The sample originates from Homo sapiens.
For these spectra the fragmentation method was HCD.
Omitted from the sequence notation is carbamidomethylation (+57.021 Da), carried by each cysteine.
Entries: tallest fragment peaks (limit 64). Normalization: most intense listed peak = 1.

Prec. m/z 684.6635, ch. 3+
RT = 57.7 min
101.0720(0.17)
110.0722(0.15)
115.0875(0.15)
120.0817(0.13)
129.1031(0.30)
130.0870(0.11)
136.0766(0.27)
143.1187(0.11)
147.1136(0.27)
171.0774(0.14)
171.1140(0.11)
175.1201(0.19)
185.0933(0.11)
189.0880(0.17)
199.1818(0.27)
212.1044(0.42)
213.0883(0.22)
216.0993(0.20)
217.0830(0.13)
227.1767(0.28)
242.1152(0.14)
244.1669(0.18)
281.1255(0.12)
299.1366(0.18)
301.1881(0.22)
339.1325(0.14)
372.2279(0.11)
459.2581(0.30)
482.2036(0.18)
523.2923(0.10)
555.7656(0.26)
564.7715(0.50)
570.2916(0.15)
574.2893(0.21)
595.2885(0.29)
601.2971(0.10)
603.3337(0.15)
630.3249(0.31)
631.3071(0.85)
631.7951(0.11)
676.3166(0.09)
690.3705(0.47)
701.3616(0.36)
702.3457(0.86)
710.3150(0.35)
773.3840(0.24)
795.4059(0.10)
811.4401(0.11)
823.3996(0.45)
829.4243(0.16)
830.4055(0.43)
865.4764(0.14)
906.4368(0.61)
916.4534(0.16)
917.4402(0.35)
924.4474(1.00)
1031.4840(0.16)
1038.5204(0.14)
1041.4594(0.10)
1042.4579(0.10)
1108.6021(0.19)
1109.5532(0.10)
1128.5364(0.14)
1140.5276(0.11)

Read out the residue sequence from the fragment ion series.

The neutral mass is 2050.969 Da for the 3+ precursor at m/z 684.6635.

y ladder, read from the C-terminal end, beginning with water plus a proton (19.018):
y1 147.1136: +128.0958 = K
y2 244.1669: +97.0533 = P
y3 301.1881: +57.0212 = G
y4 372.2279: +71.0398 = A
y5 459.2581: +87.0302 = S
y6 574.2893: +115.0312 = possibly D
y7 631.3071: +57.0178 = G
y8 702.3457: +71.0386 = A
y9 773.3840: +71.0383 = A
y10 830.4055: +57.0215 = G
y11 917.4402: +87.0347 = S
y12 1031.4840: +114.0438 = N
y13 1128.5364: +97.0524 = P
The last y ion falls 923.44 short of MH+, which corresponds to unidentified residues

b series (read from the N-terminus; start 1.007, a proton):
b2 217.0830: +216.0757 = a gap (could be D + T, or E + S, in either order)
b ion 482.2036: +265.1206 = a gap (could be H + Q, in either order)
b ion 595.2885: +113.0849 = L/I
b ion 710.3150: +115.0265 = D
b ion 823.3996: +113.0846 = L/I
b ion 924.4474: +101.0478 = T

What the steps support is (216.0757 Da)(265.1206 Da)LDLTPNSGAAG(115.0312 Da)SAGPK; they leave the rest open. L stands for leucine or isoleucine, which have the same mass.

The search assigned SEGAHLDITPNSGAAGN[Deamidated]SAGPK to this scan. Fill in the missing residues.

216.0757 Da is SE, whose residues add up to 216.075.
265.1206 Da is GAH, whose residues add up to 265.117.
115.0312 Da is N[Deamidated], whose residues add up to 115.027.
Whole peptide: calculated 2050.956 Da, measured 2050.969.

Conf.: 98%
Fragment annotation: H immonium 110.0722 | y1-H2O 129.1031 | y1-NH3 130.0870 | y1 147.1136 | a2 189.0880 | internal-PN 212.1044 | internal-SGA 216.0993 | b2 217.0830 | y2 244.1669 | internal-PNS-H2O 281.1255 | internal-PNS 299.1366 | y3 301.1881 | y4 372.2279 | y5 459.2581 | b5 482.2036 | y13-H2O^2 555.7656 | y13^2 564.7715 | y6 574.2893 | b6 595.2885 | y7 631.3071 | b13-NH3^2 631.7951 | y8 702.3457 | b7 710.3150 | y9 773.3840 | a8 795.4059 | b8 823.3996 | y10 830.4055 | b9-H2O 906.4368 | y11 917.4402 | b9 924.4474 | y12 1031.4840 | y13 1128.5364